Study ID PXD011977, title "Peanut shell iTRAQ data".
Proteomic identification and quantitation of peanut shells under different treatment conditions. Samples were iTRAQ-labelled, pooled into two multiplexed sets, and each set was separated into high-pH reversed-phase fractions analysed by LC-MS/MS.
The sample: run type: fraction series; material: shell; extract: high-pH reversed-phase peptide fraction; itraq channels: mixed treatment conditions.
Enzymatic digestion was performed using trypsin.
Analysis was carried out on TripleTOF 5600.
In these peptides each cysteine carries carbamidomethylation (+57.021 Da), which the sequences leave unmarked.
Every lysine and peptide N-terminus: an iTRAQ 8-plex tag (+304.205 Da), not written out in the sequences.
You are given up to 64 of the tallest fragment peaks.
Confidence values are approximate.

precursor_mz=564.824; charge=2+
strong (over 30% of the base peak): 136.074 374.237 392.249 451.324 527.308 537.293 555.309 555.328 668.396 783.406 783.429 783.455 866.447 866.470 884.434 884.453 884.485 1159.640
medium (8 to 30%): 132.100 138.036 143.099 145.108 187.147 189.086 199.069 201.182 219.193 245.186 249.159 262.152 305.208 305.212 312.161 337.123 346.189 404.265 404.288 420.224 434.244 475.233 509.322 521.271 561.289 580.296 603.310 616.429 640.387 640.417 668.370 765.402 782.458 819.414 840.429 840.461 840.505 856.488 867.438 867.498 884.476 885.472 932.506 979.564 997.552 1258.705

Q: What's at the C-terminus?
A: Leucine or isoleucine, written L/I.

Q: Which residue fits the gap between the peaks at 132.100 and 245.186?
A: The gap amounts to 113.086; the matching residue is leucine or isoleucine (L/I) at residue mass 113.084.

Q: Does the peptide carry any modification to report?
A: No modification to report.

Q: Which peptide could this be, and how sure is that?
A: SYLDTII (prob. 0.95)

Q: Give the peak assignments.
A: 132.10 is y1, 136.07 is immonium Y, 245.19 is y2, 305.21 is intact tag, 392.25 is b1, 527.31 is a2, 537.29 is b2-H2O, 555.31 is b2, 640.39 is a3, 668.40 is b3, 765.40 is b4-H2O, 783.43 is b4, 866.45 is b5-H2O, 884.48 is b5, 997.55 is b6

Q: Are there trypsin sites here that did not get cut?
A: Count: 0.